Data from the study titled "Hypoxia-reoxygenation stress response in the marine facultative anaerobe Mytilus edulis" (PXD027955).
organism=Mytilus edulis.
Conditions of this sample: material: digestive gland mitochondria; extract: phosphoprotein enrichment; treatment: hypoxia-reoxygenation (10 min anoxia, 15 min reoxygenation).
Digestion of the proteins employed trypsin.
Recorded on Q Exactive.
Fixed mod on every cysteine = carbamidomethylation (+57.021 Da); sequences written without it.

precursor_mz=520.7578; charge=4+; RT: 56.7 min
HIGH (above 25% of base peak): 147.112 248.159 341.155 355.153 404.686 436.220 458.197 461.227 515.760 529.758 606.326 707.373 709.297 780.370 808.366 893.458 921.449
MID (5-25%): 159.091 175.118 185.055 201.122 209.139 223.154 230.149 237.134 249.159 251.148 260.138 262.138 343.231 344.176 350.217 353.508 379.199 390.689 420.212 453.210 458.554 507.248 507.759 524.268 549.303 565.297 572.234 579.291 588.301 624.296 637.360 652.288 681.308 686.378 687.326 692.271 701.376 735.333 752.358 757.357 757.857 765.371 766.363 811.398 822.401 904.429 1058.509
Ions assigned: 147.11 (y1) | 248.16 (y2) | 379.20 (y3) | 436.22 (y4) | 549.30 (y5) | 606.33 (y6) | 707.37 (y7) | 822.40 (y8) | 458.20 (b4) | 572.23 (b5) | 709.30 (b6) | 355.15 (b6++) | 808.37 (b7) | 404.69 (b7++) | 921.45 (b8) | 461.23 (b8++) | 1058.51 (b9) | 529.76 (b9++) | 353.51 (b9+++) | 579.29 (b10++) | 420.21 (b11+++) | 687.33 (b12++) | 458.55 (b12+++) | 766.36 (b14++) | 230.15 (y2-H2O) | 692.27 (b6-NH3) | 904.43 (b8-NH3) | 757.36 (b14-H2O++) | 681.31 (a6) | 780.37 (a7) | 893.46 (a8) | 201.12 (internal-VT) | 209.14 (internal-HV-CO) | 223.15 (internal-LH-CO) | 237.13 (internal-HV) | 251.15 (internal-LH) | 350.22 (internal-HVL) | 453.21 (internal-HVTD) | 757.86 (b14-H2O++ 13C)
Proposed sequence: ADRDNHVLHVTDTGIGMTK, probability 0.90
Mods: none
Theoretical neutral mass: 2079.0167 Da
Precursor mass error: -7.0 ppm
Bonds covered: 15 of 18
Measured neutral mass: 2079.002 Da
Stretches of unproven order: A1-D4